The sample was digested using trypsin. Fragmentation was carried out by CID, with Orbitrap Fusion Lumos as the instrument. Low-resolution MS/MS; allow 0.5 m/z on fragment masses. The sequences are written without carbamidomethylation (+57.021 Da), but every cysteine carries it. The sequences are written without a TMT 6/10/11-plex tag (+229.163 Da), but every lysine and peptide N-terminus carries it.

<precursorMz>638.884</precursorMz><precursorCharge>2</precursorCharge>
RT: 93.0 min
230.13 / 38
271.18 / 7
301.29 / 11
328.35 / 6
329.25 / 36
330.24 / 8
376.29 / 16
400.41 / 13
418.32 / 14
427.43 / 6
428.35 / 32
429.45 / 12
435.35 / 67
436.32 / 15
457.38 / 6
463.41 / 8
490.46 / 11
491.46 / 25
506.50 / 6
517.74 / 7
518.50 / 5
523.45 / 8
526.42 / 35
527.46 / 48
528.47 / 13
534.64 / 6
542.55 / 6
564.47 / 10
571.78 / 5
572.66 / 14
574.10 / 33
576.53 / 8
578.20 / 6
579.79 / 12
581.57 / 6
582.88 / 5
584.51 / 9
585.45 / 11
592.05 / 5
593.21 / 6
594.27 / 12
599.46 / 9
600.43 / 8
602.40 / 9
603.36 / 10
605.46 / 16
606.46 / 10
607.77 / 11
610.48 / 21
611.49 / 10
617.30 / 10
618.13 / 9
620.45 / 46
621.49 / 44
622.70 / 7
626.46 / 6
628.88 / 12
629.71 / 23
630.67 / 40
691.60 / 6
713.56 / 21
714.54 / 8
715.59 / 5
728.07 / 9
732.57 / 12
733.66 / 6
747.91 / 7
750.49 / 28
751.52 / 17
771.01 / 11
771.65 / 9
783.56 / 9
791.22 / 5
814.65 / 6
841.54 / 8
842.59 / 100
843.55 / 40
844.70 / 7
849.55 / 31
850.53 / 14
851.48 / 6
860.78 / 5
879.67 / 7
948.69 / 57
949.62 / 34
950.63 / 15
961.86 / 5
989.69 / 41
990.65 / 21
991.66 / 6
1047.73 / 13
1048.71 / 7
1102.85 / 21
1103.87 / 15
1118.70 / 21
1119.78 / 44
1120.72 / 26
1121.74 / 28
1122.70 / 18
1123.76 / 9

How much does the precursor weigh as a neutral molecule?
The neutral mass is 1275.753 Da, from (m/z − 1.00728) × 2.

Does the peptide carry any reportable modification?
No, there is none to report.

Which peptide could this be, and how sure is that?
* VVVWEFLR - very strong

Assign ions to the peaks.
{"435.35": "y3", "564.47": "y4", "750.49": "y5", "849.55": "y6", "948.69": "y7", "329.25": "b1", "428.35": "b2", "527.46": "b3", "713.56": "b4", "842.59": "b5", "989.69": "b6", "1102.85": "b7", "271.18": "y2-NH3", "418.32": "y3-NH3", "301.29": "a1", "400.41": "a2", "814.65": "a5", "429.45": "b2 iso1", "436.32": "y3 iso1", "528.47": "b3 iso1", "714.54": "b4 iso1", "751.52": "y5 iso1", "843.55": "b5 iso1", "850.53": "y6 iso1", "949.62": "y7 iso1", "990.65": "b6 iso1", "1103.87": "b7 iso1"}

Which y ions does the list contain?
y3, y4, y5, y6 and y7.